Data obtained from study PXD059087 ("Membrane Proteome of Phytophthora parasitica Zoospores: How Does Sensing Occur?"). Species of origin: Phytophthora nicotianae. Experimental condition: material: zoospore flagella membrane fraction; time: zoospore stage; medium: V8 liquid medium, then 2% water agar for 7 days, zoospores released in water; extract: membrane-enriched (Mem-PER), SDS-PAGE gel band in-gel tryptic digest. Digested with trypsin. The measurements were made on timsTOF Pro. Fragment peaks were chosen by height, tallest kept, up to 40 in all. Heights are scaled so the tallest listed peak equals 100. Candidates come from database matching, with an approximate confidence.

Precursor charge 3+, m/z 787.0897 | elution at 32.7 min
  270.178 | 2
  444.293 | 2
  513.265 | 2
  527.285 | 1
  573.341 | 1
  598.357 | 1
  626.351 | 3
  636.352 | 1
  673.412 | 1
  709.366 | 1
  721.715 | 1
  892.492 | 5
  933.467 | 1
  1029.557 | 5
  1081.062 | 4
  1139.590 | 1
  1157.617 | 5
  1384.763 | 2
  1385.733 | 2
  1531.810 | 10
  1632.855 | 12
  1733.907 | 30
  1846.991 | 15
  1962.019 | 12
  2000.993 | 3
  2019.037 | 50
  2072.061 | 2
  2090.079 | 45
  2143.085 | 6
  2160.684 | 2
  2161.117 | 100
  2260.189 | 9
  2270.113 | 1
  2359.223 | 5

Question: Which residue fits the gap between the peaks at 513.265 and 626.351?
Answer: A difference of 113.086 is observed; it matches leucine or isoleucine (L/I), residue mass 113.084.

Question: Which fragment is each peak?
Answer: y20 at 2161.117; y18 at 2019.037; y19 at 2090.079; y15 at 1733.907; y16 at 1846.991; y17 at 1962.019; y14 at 1632.855; y13 at 1531.810; y21 at 2260.189; y20-18 at 2143.085; y9 at 1029.557; y10 at 1157.617; y8 at 892.492; y20^2 at 1081.062; b7 at 626.351; y4 at 444.293; y19-18 at 2072.061; b6 at 513.265; a7 at 598.357; y5 at 573.341; y10-18 at 1139.590

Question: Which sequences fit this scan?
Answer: VVAAGDITTFNIQHGYVEGLVR [0.99]

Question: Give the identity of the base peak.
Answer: The ion y20 accounts for m/z 2161.117: the last 20 residues (AAGDITTFNIQHGYVEGLVR), charge 1+.